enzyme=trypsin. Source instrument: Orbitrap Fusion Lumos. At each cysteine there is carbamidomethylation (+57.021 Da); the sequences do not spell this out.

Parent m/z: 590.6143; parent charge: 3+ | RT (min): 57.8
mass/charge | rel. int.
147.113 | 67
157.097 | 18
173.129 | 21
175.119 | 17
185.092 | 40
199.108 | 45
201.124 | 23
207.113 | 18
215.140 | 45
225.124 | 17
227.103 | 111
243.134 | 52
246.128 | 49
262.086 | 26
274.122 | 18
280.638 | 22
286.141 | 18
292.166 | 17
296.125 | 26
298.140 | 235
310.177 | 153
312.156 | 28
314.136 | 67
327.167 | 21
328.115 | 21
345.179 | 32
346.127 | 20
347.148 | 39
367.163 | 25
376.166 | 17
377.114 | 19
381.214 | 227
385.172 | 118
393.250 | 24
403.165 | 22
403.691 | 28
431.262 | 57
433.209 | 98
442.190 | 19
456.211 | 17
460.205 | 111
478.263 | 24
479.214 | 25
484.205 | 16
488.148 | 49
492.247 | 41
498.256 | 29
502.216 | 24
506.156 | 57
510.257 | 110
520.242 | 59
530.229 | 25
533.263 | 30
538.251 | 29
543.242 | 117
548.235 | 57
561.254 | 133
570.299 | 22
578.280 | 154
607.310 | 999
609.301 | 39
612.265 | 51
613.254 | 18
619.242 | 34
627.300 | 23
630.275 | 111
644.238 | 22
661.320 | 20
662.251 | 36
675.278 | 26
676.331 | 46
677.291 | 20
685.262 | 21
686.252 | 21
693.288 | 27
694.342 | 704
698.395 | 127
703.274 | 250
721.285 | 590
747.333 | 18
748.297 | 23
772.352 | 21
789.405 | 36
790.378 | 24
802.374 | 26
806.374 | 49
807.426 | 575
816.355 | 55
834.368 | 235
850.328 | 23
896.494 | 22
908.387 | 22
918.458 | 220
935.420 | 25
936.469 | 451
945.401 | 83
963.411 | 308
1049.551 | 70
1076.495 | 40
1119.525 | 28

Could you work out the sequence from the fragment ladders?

Precursor m/z 590.6143, charge 3+, neutral mass 1768.821 Da.

From the C-terminus, the y series, with water plus one proton (19.018) as its origin:
y1 147.113: +128.095 = K
y2 310.177: +163.064 = Y
y3 381.214: +71.037 = A
y4 510.257: +129.043 = E
y5 607.310: +97.053 = P
y6 694.342: +87.032 = S
y7 807.426: +113.084 = L/I
y8 936.469: +129.043 = E
y9 1049.551: +113.082 = L/I
End of the y ladder to MH+: 720.28 = a gap, not read here

The b ions, taken from the N-terminus, build up from a proton (1.007):
b(n) 345.179: +344.172 = a gap, not read here
b(n) 460.205: +115.026 = D
b(n) 561.254: +101.049 = T
b(n) 721.285: +160.031 = C(+57.02)
b(n) 834.368: +113.083 = L/I
b(n) 963.411: +129.043 = E
b(n) 1076.495: +113.084 = L/I

The steps fix {344.172}DTCLELSPEAYK, where a mass stands for residues that they leave open. Any L could be I.

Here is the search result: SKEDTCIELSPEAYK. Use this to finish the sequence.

344.172 Da is SKE, whose residues add up to 344.170.
Its calculated mass is 1768.819 Da, and the precursor gives 1768.821.

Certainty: 99%
Interpreted peaks:
ion	m/z
y1	147.113
y2	310.177
y3	381.214
y4	510.257
y5	607.310
y6	694.342
y7	807.426
y8	936.469
y9	1049.551
b3	345.179
b4	460.205
b5	561.254
b6	721.285
b7	834.368
b8	963.411
b9	1076.495
y2-H2O	292.166
y4-H2O	492.247
y6-H2O	676.331
y8-H2O	918.458
b2-NH3	199.108
b3-H2O	327.167
b4-H2O	442.190
b5-H2O	543.242
b6-H2O	703.274
b7-H2O	816.355
b8-H2O	945.401
a6	693.288
a7	806.374
a8	935.420
internal-SP-CO	157.097
internal-LS-CO	173.129
internal-SP	185.092
internal-LS	201.124
internal-IE-CO	215.140
internal-IE-H2O	225.124
internal-PE	227.103
internal-IE	243.134
internal-CI-CO	246.128
internal-TC	262.086
internal-CI	274.122
internal-SPE-H2O	296.125
internal-PEA	298.140
internal-SPE	314.136
internal-EDT-H2O	328.115
internal-EDT	346.127
internal-DTC	377.114
internal-SPEA	385.172
internal-CIE	403.165
internal-EDTC	506.156